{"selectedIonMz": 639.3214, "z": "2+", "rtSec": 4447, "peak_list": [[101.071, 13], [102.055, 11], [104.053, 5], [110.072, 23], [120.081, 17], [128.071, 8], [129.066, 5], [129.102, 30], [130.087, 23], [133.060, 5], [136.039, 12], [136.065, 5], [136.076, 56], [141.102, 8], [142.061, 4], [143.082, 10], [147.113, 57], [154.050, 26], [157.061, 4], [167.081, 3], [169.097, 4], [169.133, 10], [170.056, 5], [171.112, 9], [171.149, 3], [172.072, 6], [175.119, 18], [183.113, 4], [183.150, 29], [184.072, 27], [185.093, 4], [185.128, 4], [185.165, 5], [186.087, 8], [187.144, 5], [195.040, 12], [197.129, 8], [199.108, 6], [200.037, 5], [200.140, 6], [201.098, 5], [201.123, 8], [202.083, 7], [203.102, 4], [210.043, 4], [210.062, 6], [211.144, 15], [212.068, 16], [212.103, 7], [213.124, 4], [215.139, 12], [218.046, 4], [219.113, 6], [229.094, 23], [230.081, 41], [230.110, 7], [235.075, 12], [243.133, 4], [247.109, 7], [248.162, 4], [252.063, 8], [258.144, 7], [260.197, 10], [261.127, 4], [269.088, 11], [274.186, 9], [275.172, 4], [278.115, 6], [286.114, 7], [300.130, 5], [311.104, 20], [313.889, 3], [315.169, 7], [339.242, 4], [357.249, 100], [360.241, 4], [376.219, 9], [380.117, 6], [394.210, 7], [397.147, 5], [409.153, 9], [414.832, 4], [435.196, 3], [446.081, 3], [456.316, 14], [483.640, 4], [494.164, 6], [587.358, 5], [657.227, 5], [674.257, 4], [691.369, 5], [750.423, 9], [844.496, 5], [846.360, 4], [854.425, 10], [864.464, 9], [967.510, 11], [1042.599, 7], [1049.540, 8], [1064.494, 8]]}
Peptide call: NNGQNYMVPIK (prob. 99%)
PTMs: none; Formula: C55H88N16O17S; Theoretical neutral mass: 1276.6234 Da; Error: +3.8 ppm; Matched intensity: 40%; Bond coverage: 9 of 10; Source protein: Cystatin cpi-1 (cpi-1, G5EDZ9); Precursor neutral mass: 1276.628 Da; Order not shown by the fragments: none
Assigned peaks: {"imm(Q)": 101.07, "imm(M)": 104.05, "y1-18": 129.10, "y1-17": 130.09, "imm(Y)": 136.08, "y1": 147.11, "a2": 201.10, "b2-17": 212.07, "b2": 229.09, "y2": 260.20, "b3-17": 269.09, "b3": 286.11, "NGQ internal": 300.13, "y3-18": 339.24, "y3": 357.25, "b4-17": 397.15, "NYM internal": 409.15, "y4": 456.32, "y5": 587.36, "b6-17": 674.26, "y6": 750.42, "y7": 864.46, "y9": 1049.54}

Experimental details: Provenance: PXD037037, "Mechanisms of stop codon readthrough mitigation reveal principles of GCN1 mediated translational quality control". Species in the dataset: Caenorhabditis elegans and Homo sapiens. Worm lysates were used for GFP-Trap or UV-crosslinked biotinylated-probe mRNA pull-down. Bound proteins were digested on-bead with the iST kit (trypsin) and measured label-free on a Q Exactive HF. Proteins were proteolysed with trypsin. Peptides were fragmented with HCD and the spectra were recorded on Q Exactive HF.